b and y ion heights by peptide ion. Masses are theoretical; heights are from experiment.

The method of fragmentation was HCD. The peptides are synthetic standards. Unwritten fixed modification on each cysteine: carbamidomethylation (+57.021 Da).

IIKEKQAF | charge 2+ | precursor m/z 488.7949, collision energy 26
166.086 9 y1
227.175 26 b2
237.123 8 y2
355.270 1 b3
365.182 3 y3
370.737 2 b6++
375.711 40 y6++
406.255 17 b7++
432.253 24 y7++
484.313 4 b4
493.277 6 y4
612.408 3 b5
622.320 18 y5
740.466 6 b6
750.414 100 y6
811.504 6 b7
863.499 13 y7

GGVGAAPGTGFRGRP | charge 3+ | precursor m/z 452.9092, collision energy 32
115.050 1 b2
214.119 3 b3
271.140 2 b4
329.193 2 y3
424.230 4 y8++
472.757 41 y9++
508.275 24 y10++
514.767 4 b12++
543.794 18 y11++
572.305 100 y12++
621.839 2 y13++

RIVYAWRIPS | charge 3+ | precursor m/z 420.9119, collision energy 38
106.050 3 y1
203.103 52 y2
270.192 38 b2
316.187 4 y3
369.261 100 b3
472.288 33 y4
473.275 58 b7++
532.324 48 b4
603.361 18 b5
658.367 53 y5
729.404 29 y6
789.441 10 b6
892.468 4 y7

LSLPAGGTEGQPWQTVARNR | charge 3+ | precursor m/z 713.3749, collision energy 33
175.119 6 y1
201.123 10 b2
289.162 2 y2
564.307 11 y9++
628.336 2 y10++
656.847 21 y11++
716.416 1 y6
721.368 8 y12++
771.892 7 y13++
800.403 13 y14++
828.914 74 y15++
864.432 67 y16++
912.959 100 y17++
969.501 5 y18++
1013.017 5 y19++
1127.607 3 y9